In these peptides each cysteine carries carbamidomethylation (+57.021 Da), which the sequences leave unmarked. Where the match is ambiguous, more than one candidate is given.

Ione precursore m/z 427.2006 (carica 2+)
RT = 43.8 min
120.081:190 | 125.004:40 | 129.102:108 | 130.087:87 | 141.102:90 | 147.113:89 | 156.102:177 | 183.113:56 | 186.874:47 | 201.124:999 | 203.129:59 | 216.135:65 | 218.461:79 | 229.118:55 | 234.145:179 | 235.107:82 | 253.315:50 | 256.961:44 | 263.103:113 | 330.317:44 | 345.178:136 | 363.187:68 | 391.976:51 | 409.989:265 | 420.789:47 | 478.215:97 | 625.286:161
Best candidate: DIFDESK
P(correct): 98%
PTMs: none
Formula: C37H56N8O15
Precursor error: +0.2 ppm
Precursor neutral mass: 852.387 Da
Order not shown by the fragments: D1-I2
What each peak is:
120.081:190 (imm. F) | 125.004:40 (none) | 129.102:108 (y1-H2O) | 130.087:87 (y1-NH3) | 141.102:90 (none) | 147.113:89 (y1) | 156.102:177 (none) | 183.113:56 (none) | 186.874:47 (none) | 201.124:999 (a2) | 203.129:59 (none) | 216.135:65 (y2-H2O) | 218.461:79 (none) | 229.118:55 (b2) | 234.145:179 (y2) | 235.107:82 (FD-CO internal) | 253.315:50 (none) | 256.961:44 (none) | 263.103:113 (FD internal) | 330.317:44 (none) | 345.178:136 (y3-H2O) | 363.187:68 (y3) | 391.976:51 (none) | 409.989:265 (none) | 420.789:47 (none) | 478.215:97 (y4) | 625.286:161 (y5)

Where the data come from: Digestion protease: trypsin. What were the spectra measured on? Q Exactive HF.